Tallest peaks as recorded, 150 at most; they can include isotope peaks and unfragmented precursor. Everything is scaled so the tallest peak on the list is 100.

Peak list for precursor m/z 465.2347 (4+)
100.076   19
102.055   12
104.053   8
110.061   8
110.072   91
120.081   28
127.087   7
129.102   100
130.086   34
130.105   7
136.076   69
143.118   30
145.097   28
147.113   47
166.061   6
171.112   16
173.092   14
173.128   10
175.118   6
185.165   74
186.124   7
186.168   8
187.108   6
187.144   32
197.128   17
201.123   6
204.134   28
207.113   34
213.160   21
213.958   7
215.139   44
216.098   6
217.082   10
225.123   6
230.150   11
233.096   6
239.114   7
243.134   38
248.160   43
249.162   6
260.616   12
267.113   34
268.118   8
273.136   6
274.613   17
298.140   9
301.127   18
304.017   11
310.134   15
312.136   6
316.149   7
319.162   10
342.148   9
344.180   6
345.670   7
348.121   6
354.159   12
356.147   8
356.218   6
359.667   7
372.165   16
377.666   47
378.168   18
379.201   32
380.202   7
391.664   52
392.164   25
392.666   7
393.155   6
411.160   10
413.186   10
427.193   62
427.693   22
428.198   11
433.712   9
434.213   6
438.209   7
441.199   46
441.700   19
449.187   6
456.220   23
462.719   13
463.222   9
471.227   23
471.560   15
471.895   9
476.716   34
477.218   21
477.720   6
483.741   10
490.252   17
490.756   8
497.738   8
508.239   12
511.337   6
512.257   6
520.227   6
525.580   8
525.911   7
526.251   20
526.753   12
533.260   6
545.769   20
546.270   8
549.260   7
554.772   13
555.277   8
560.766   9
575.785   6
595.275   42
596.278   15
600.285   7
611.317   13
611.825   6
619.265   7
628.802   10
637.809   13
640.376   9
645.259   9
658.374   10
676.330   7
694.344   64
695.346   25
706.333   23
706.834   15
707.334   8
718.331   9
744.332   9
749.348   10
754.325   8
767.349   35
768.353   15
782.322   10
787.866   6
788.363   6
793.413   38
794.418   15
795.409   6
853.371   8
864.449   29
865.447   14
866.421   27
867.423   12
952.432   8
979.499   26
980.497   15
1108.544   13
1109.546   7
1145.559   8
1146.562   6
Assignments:
m/z 129.102: y(1)-18
m/z 110.072: immonium H
m/z 185.165: a(2)
m/z 136.076: immonium Y
m/z 694.344: y(6)
m/z 147.113: y(1)
m/z 248.160: y(2)
m/z 595.275: y(5)
m/z 793.413: y(7)
m/z 130.086: y(1)-17
m/z 379.201: y(3)
m/z 864.449: y(8)
m/z 695.346: y(6)+i
m/z 471.227: y(13)^3
m/z 706.333: y(13)^2
m/z 213.160: b(2)
m/z 372.165: int AYH
m/z 471.560: y(13)^3+i
m/z 794.418: y(7)+i
m/z 596.278: y(5)+i
m/z 706.834: y(13)^2+i
m/z 865.447: y(8)+i
m/z 637.809: y(12)^2
m/z 508.239: y(4)
m/z 102.055: immonium E
m/z 230.150: y(2)-18
m/z 628.802: y(12)-18^2
m/z 411.160: int HESG
m/z 471.895: y(13)^3+2i
m/z 298.140: y(5)^2
m/z 1145.559: y(11)
m/z 525.580: y(14)^3
m/z 497.738: b(9)^2
m/z 186.168: a(2)+i
m/z 707.334: y(13)^2+2i
m/z 104.053: immonium M
m/z 316.149: int VSE
m/z 549.260: y(15)^3
m/z 525.911: y(14)^3+i
m/z 130.105: y(1)-18+i
m/z 676.330: y(6)-18
m/z 380.202: y(3)+i
m/z 1146.562: y(11)+i
m/z 348.121: int SEM
m/z 788.363: y(14)^2+i
m/z 249.162: y(2)+i
m/z 787.866: y(14)^2
m/z 533.260: b(10)^2
Peptide call: IVAYHESGHAVVSEMTK (confidence 0.99)
Modifications: none
Chemical formula: C81H128N22O26S
Error: +0.3 ppm
Backbone bonds with an ion: 13 of 16
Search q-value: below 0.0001
Protein: ATP-dependent zinc metalloprotease FtsH (ftsH_2, A0AAI8ML69)
Residues: 431-447
Order not shown by the fragments: I1-V2, S7-H9

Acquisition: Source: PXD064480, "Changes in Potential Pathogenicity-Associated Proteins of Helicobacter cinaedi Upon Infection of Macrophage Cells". The sample analysed here came from Helicobacter cinaedi CCUG 18818 = ATCC BAA-847. Sample details: strain: ATCC BAA-847. The protease here was trypsin. Recorded on Q Exactive HF.